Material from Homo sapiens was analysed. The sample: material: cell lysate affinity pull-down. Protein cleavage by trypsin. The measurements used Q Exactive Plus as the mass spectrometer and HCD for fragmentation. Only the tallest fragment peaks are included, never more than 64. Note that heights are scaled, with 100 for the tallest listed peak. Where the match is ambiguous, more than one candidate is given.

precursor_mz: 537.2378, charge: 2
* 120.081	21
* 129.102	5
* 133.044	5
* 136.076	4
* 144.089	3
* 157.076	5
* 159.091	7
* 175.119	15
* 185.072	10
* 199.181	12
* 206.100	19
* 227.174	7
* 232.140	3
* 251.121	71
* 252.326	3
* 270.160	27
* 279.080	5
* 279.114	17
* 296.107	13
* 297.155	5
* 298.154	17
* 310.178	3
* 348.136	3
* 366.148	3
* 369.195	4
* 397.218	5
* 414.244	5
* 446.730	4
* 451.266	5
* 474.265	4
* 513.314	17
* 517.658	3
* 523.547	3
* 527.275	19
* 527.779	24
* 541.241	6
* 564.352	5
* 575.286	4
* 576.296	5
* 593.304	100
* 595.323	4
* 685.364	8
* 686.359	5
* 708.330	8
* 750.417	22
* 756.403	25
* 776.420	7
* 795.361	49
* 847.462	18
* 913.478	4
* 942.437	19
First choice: MFSDPSSFR
Match confidence: 99%
Modifications: none | Formula: C47H68N12O15S | Matched intensity: 47% | Bond coverage: 5 of 8 | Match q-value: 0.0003 | Residues whose order the peaks leave open: P5-F8
Peaks accounted for:
593.304  y5
251.121  a2
795.361  y7
120.081  immonium F
942.437  y8
279.114  b2
175.119  y1
708.330  y6
297.155  y5^2+
366.148  b3
348.136  b3-H2O